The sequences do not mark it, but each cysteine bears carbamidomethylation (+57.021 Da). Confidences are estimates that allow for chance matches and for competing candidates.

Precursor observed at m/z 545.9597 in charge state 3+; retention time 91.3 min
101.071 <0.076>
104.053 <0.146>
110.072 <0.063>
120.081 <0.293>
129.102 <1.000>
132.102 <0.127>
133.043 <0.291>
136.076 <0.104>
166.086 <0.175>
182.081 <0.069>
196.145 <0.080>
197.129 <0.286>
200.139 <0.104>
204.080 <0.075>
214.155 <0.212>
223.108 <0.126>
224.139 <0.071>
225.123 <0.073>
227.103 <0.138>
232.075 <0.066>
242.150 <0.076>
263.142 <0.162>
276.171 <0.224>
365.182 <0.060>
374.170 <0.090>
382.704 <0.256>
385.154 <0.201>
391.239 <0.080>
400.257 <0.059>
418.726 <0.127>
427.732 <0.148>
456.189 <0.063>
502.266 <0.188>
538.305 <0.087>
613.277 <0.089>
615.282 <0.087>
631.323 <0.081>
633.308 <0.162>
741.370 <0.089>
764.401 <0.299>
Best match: QLCASAKLPEFKML 0.90
Modified residues: only the fixed ones
Precursor mass error: +3.0 ppm
Matched intensity: 64%
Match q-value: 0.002
From protein: Unconventional myosin-Va (MYO5A, Q9Y4I1)
Organism: Homo sapiens
Observed mass: 1634.857 Da
Residues the ladder does not order: Q1-L2, C3-L8, P9-E10
Peak assignments: 764.40 [y6] | 120.08 [imm(F)] | 133.04 [imm(C(cam))] | 382.70 [y6++] | 276.17 [FK internal] | 214.16 [a2] | 385.15 [b3-NH3] | 502.27 [PEFK internal] | 263.14 [y2] | 633.31 [PEFKM internal] | 427.73 [b8-H2O++] | 104.05 [imm(M)] | 227.10 [PE internal] | 132.10 [y1] | 200.14 [AK internal] | 374.17 [PEF internal] | 741.37 [b7-H2O] | 613.28 [b6-H2O] | 538.31 [y4] | 391.24 [y3] | 242.15 [b2] | 101.07 [a1] | 204.08 [CA-CO internal] | 225.12 [b2-NH3] | 224.14 [b2-H2O] | 232.08 [CA internal] | 456.19 [b4-NH3] | 400.26 [SAKL internal]

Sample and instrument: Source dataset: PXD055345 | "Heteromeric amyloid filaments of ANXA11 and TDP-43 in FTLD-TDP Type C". The sample material stems from Homo sapiens. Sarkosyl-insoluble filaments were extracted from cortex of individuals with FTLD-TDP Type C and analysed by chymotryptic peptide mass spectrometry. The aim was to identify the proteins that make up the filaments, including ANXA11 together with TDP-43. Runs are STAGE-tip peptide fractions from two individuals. Conditions of this sample: material: prefrontal cortex, sarkosyl-insoluble filament extract; clinical group: FTLD-TDP type C; extract: sarkosyl-insoluble, chymotrypsin digest; fraction: 3. The sample was digested using chymotrypsin. Instrument used: Q Exactive Plus. Fragmentation used: HCD.